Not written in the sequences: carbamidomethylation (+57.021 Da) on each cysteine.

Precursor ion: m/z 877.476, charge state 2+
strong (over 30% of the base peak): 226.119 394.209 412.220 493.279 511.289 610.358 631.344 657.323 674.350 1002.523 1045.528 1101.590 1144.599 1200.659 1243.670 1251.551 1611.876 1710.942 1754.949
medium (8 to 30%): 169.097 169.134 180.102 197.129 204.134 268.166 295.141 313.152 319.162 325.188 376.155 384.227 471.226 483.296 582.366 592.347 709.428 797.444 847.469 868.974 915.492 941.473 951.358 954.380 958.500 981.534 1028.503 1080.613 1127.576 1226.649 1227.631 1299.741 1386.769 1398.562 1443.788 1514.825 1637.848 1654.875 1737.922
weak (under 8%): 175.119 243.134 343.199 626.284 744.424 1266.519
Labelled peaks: 204.13 -> y2 +GK, 319.16 -> y3 +D, 674.35 -> y6 +PSK(+43.01), 958.50 -> y9 +GNL, 1045.53 -> y10 +S, 1144.60 -> y11 +V, 1243.67 -> y12 +V, 1654.88 -> y17, 197.13 -> b2 +VP, 268.17 -> b3 +A, 325.19 -> b4 +G, 412.22 -> b5 +S, 511.29 -> b6 +V, 610.36 -> b7 +V, 709.43 -> b8 +V, 1080.61 -> b12, 657.32 -> y6-NH3, 941.47 -> y9-NH3, 1028.50 -> y10-NH3, 1127.58 -> y11-NH3, 1226.65 -> y12-NH3, 1637.85 -> y17-NH3, 394.21 -> b5-H2O, 493.28 -> b6-H2O, 592.35 -> b7-H2O, 169.13 -> a2, 384.23 -> a5, 483.30 -> a6, 582.37 -> a7, 169.10 -> PA internal, 226.12 -> PAG internal, 313.15 -> PAGS internal, 343.20 -> GSVV internal
Matches:
1. VPAGSVVVSGNLPSK(+43.01)DGK - 90%
Calculated mass: 1752.9370 Da
Bond coverage: 12 of 17
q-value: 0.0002
Protein match: 2,3,4,5-tetrahydropyridine-2,6-dicarboxylate N-succinyltransferase (dapD, A0ABD0BWF1)
Protein positions: 227-244
Taxon: Enterobacter cloacae

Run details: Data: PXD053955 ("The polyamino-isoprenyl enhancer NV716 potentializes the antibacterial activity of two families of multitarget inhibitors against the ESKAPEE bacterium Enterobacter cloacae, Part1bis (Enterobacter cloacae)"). The sample was taken from Enterobacter cloacae. The sample: strain: ATCC 23355; material: cell lysate; extract: streptavidin enrichment of click-labelled proteins. Protease for the digest: trypsin. Recorded on Q Exactive Plus. Multiply charged fragments may be listed at their singly charged m/z, since the data were charge-deconvoluted.